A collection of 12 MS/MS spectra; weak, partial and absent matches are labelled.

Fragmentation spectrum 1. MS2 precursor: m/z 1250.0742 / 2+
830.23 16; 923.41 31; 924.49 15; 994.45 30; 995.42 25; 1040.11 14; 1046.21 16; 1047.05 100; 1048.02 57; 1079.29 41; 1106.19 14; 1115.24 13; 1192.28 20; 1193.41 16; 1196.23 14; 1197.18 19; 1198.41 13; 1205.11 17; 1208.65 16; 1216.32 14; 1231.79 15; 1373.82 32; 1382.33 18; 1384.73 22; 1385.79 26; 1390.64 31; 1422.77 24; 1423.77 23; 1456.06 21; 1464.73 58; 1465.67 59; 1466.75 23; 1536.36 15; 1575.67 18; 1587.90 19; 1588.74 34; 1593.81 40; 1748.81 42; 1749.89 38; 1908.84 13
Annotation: [(923.41, "y9"), (994.45, "y10"), (1422.77, "y14"), (1748.81, "y18"), (1575.67, "b15"), (830.23, "b7-NH3"), (924.49, "y9 M+1"), (1423.77, "y14 M+1"), (1749.89, "y18 M+1")]
Ranking:
  C(cam)QC(cam)VTTPGATPFAIAPAM(ox)SSMAGR isolated at M+1: 30%
  C(cam)QC(cam)VTTPGATPFAIAPAMSSM(ox)AGR isolated at M+1: 15%
  anything else: 55%
Same sequence; the site is what is uncertain.

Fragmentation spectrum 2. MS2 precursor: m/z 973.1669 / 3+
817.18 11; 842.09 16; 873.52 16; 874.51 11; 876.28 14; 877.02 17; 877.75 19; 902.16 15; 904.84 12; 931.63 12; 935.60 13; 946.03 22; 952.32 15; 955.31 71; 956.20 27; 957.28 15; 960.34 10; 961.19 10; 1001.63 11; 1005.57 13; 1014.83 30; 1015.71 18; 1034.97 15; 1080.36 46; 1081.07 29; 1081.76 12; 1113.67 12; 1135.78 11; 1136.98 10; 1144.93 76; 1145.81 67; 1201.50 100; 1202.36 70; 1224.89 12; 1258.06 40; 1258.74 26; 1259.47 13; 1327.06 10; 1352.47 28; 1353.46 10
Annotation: [(1014.83, "y18++"), (1080.36, "y19++"), (1144.93, "y20++"), (1201.50, "y21++"), (1258.06, "y22++")]
Ranking:
  ITGMLLEMDNAELLM(ox)LLESHEALVSK isolated at M+1: 45%
  ITGMLLEM(ox)DNAELLMLLESHEALVSK isolated at M+1: 5%
  anything else: 50%
Same sequence; the site is what is uncertain.

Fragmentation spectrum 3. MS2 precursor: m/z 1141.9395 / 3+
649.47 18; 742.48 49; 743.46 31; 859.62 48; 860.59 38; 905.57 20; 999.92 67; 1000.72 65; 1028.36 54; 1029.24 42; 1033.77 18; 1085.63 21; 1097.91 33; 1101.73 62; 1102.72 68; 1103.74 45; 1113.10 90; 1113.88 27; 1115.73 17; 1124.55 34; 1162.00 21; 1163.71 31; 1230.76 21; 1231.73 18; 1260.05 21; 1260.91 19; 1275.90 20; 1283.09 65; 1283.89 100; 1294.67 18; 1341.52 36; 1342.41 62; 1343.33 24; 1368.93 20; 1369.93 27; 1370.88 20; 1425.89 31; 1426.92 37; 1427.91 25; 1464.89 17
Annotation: [(742.48, "y6"), (905.57, "y7"), (1101.73, "y9"), (1230.76, "y10"), (999.92, "y17++"), (1028.36, "y18++"), (1283.09, "y23++"), (649.47, "b6"), (859.62, "b8"), (1368.93, "b13"), (1425.89, "b14"), (1162.00, "b22++"), (1260.05, "b24++"), (1341.52, "b25++"), (1231.73, "y10 M+1")]
Ranking:
  DIVAHLPLPPTTLGPPATSWQEPVYPVEELR isolated at M+1: 60%
  DIVAHLPLPPTTLGPPATSWQ(deam)EPVYPVEELR: 25%
Either deamidation, or the instrument picked a heavier isotope.
Protein's organism: Chlamydomonas reinhardtii

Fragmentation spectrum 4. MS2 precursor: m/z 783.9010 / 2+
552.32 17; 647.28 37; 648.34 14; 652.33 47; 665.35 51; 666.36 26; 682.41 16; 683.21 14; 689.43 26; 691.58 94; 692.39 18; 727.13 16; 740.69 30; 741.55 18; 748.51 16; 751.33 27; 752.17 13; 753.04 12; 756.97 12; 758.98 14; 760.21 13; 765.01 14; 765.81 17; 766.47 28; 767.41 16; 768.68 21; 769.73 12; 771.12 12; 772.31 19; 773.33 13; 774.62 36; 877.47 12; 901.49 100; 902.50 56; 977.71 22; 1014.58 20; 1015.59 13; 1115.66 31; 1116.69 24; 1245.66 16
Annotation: [(689.43, "y5"), (901.49, "y7"), (1014.58, "y8"), (1115.66, "y9"), (691.58, "y11++"), (727.13, "y12++"), (552.32, "b5"), (665.35, "b6"), (877.47, "b8"), (1245.66, "b11-H2O"), (774.62, "parent-H2O++"), (666.36, "b6 M+1"), (902.50, "y7 M+1"), (1015.59, "y8 M+1"), (1116.69, "y9 M+1")]
Ranking:
  LAHETLPDQEEKR isolated at M+1: 99%
Calculated monoisotopic mass: 1564.7845 Da
Protein's organism: Chlamydomonas reinhardtii
Order not shown by the fragments: H3-E4, P7-D8, Q9-R13

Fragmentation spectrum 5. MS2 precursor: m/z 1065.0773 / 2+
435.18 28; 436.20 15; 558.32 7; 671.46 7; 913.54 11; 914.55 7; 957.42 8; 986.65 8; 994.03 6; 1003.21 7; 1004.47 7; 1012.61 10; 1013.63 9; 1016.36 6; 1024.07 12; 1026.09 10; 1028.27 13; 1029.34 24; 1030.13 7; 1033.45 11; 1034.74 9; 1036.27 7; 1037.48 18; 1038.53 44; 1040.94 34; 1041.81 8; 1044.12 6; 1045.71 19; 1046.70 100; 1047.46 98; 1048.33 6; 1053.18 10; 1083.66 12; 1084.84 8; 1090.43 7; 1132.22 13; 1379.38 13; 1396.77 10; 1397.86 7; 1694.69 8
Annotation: [(558.32, "y5"), (671.46, "y6"), (913.54, "y8"), (1012.61, "y9"), (1083.66, "y10"), (1396.77, "y13"), (986.65, "y20++"), (1036.27, "y21++"), (1084.84, "y10 M+1"), (1397.86, "y13 M+1")]
Ranking:
  GVAGAASM(ox)AEALAVELLLAAQR isolated at M+1: 90%
Calculated monoisotopic mass: 2127.1358 Da
Protein's organism: Chlamydomonas reinhardtii
Order not shown by the fragments: A3-A9, E10-L12, E15-L16, L18-R22

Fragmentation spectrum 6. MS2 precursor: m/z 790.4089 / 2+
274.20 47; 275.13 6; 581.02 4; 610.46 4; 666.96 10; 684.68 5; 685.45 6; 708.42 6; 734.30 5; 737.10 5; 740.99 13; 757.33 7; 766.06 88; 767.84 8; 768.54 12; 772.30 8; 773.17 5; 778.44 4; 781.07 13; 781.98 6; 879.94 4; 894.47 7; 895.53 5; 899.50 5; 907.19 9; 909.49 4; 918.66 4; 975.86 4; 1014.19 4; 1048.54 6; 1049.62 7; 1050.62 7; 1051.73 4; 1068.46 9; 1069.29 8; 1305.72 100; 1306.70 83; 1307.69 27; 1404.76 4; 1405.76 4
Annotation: [(274.20, "y2"), (894.47, "y7"), (685.45, "b7"), (1305.72, "b12"), (1404.76, "b13"), (781.07, "parent-H2O++"), (895.53, "y7 M+1"), (1306.70, "b12 M+1"), (1405.76, "b13 M+1")]
Ranking:
  TALTAARPNYMDVR isolated at M+1: 70%
  anything else: 30%

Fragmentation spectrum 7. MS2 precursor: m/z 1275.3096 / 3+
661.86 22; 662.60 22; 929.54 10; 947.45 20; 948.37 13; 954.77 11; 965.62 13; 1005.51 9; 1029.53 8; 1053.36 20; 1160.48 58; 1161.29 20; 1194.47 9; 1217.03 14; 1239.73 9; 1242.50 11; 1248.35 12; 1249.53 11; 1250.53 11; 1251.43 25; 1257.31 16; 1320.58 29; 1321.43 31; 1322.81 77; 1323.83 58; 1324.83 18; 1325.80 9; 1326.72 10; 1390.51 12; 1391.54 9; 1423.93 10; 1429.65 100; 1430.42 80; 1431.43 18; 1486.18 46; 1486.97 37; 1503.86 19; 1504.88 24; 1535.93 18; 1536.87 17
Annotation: [(1029.53, "y9"), (1322.81, "y12"), (661.86, "y12++"), (1160.48, "y22++"), (1217.03, "y23++"), (1429.65, "y27++"), (1486.18, "y28++"), (965.62, "b10"), (1503.86, "b15"), (1194.47, "b24++"), (1323.83, "y12 M+1")]
Ranking:
  GSSGYLSTVLPSLQIPEADPSTDALPPVFQASTYANK isolated at M+2: 25%
  GSSGYLSTVLPSLQIPEADPSTDALPPVFQASTYAN(deam)K isolated at M+1: 20%
  GSSGYLSTVLPSLQ(deam)IPEADPSTDALPPVFQASTYANK isolated at M+1: 10%
  GSSGYLSTVLPSLQIPEADPSTDALPPVFQ(deam)ASTYANK isolated at M+1: 5%
  anything else: 40%
Either deamidation, or the instrument picked a heavier isotope.

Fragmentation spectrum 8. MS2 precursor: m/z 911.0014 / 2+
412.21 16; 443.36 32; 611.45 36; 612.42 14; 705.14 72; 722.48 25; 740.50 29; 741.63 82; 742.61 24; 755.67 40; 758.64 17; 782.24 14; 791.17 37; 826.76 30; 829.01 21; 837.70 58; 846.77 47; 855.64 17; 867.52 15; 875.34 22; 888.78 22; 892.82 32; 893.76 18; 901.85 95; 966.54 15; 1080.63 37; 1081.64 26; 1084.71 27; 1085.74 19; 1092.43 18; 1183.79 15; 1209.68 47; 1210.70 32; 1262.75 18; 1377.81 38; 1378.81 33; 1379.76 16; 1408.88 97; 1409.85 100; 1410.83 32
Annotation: [(443.36, "y4"), (611.45, "y6"), (740.50, "y7"), (855.64, "y8"), (1084.71, "y10"), (1183.79, "y11"), (1408.88, "y13"), (705.14, "y13++"), (755.67, "y14++"), (791.17, "y15++"), (826.76, "y16++"), (875.34, "y17++"), (412.21, "b5"), (1080.63, "b11"), (1209.68, "b12"), (1377.81, "b14"), (722.48, "y7-H2O"), (966.54, "y9-NH3"), (782.24, "y15-H2O++"), (837.70, "b17++ or b9"), (901.85, "parent-H2O++"), (612.42, "y6 M+1"), (1081.64, "b11 M+1"), (1085.74, "y10 M+1"), (1210.70, "b12 M+1"), (1378.81, "b14 M+1"), (1409.85, "y13 M+1")]
Ranking:
  APAATPQVTKDEPAPAKK isolated at M+1: 99%
Calculated monoisotopic mass: 1818.9840 Da
Protein's organism: Chlamydomonas reinhardtii
Order not shown by the fragments: P6-Q7, T9-K10, P13-A14, P15-K18

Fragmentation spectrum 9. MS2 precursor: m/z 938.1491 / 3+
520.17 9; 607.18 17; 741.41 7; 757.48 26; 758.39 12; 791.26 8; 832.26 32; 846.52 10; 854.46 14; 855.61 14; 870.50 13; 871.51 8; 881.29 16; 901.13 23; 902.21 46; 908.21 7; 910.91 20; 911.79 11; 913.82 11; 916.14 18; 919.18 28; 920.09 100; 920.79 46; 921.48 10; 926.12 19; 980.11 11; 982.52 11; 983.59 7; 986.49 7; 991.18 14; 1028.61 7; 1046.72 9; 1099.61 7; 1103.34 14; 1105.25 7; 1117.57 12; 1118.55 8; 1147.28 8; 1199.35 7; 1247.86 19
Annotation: [(520.17, "y4"), (607.18, "y5"), (791.26, "y7"), (920.09, "y8"), (741.41, "b10"), (854.46, "b11"), (982.52, "b12"), (846.52, "b19++"), (1046.72, "b23++"), (1103.34, "b24++"), (983.59, "b12 M+1")]
Ranking:
  AAAAAATAAALQPEVEAALTVEALSDEEK isolated at M+1: 90%
Calculated monoisotopic mass: 2810.4185 Da
Protein's organism: Chlamydomonas reinhardtii
Order not shown by the fragments: A1-A10, P13-L19, T20-V21, D26-K29

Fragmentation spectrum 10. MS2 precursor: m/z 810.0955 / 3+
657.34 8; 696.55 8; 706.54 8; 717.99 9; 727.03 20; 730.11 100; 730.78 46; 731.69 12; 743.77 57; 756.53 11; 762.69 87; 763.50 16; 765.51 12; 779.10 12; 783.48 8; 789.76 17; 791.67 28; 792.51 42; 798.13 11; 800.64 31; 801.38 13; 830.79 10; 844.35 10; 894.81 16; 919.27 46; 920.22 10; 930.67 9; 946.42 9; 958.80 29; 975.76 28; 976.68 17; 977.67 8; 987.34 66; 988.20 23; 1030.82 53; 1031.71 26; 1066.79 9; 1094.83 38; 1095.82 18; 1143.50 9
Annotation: [(765.51, "y7"), (975.76, "y9"), (844.35, "y16++"), (894.81, "y17++"), (958.80, "y19++"), (987.34, "y20++"), (1030.82, "y21++"), (743.77, "y23+++"), (1143.50, "y24++"), (762.69, "y24+++"), (727.03, "b17++"), (717.99, "b17-H2O++"), (976.68, "y9 M+1")]
Ranking:
  AAGPASGGATASTDEHAPLPLPVLAR isolated at M+1: 75%
  anything else: 25%

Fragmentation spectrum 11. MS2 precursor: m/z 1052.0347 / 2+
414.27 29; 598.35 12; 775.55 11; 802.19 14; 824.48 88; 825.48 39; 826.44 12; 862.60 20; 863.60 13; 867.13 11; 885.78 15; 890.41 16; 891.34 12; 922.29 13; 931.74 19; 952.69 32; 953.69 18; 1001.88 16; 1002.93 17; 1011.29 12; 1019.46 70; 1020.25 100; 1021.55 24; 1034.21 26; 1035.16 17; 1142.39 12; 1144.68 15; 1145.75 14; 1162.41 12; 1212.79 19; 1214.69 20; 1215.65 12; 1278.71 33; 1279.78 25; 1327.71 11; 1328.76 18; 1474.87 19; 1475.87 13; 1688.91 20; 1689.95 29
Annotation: [(414.27, "y4"), (598.35, "y6"), (824.48, "y8"), (952.69, "y9"), (1212.79, "y11"), (1327.71, "y12"), (1474.87, "y13"), (802.19, "y14++"), (775.55, "b6"), (890.41, "b7"), (1278.71, "b10"), (1688.91, "b14"), (1019.46, "b8-H2O"), (862.60, "a7"), (825.48, "y8 M+1"), (953.69, "y9 M+1"), (1279.78, "b10 M+1"), (1475.87, "y13 M+1")]
Ranking:
  LQEEKFDM(ox)LQPEAIPAAR isolated at M+1: 90%
Calculated monoisotopic mass: 2101.0514 Da
Protein's organism: Chlamydomonas reinhardtii
Order not shown by the fragments: L1-E4, M8-L9, P11-E12, A13-I14, P15-R18

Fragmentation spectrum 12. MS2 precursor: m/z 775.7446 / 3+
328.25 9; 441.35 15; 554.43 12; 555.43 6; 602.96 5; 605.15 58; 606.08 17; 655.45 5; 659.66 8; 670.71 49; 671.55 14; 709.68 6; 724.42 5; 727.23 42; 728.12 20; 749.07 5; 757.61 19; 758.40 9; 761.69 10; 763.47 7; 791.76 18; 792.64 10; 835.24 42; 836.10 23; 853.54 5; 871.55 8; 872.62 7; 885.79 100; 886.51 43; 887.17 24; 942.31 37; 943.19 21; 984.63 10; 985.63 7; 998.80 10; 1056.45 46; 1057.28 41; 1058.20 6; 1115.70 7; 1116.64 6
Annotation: [(605.15, "y11++"), (670.71, "y12++"), (727.23, "y13++"), (791.76, "y14++"), (835.24, "y15++"), (885.79, "y16++"), (942.31, "y17++"), (998.80, "y18++"), (1056.45, "y19++"), (328.25, "b3"), (441.35, "b4"), (554.43, "b5"), (655.45, "b6"), (871.55, "b8"), (984.63, "b9"), (1115.70, "b10"), (724.42, "b7-H2O"), (853.54, "b8-H2O"), (555.43, "b5 M+1"), (985.63, "b9 M+1"), (1116.64, "b10 M+1")]
Ranking:
  VIDLITSEIMPLVHEC(cam)GLAGR isolated at M+2: 99%
Calculated monoisotopic mass: 2322.2076 Da
Protein's organism: Chlamydomonas reinhardtii
Order not shown by the fragments: V1-I2, P11-R21

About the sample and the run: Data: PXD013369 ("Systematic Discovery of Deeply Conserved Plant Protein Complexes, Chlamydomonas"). The sample originates from Chlamydomonas reinhardtii. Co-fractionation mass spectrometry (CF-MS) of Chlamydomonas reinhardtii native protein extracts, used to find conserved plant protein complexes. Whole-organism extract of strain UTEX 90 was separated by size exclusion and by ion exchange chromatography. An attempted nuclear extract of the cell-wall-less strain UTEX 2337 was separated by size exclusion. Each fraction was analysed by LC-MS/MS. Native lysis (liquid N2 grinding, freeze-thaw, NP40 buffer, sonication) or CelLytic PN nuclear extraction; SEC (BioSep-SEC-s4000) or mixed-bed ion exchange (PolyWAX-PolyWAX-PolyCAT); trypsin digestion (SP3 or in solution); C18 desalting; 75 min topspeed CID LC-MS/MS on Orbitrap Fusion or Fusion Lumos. The proteins underwent trypsin digestion. Fragment masses are of low resolution, good to about 0.5 m/z.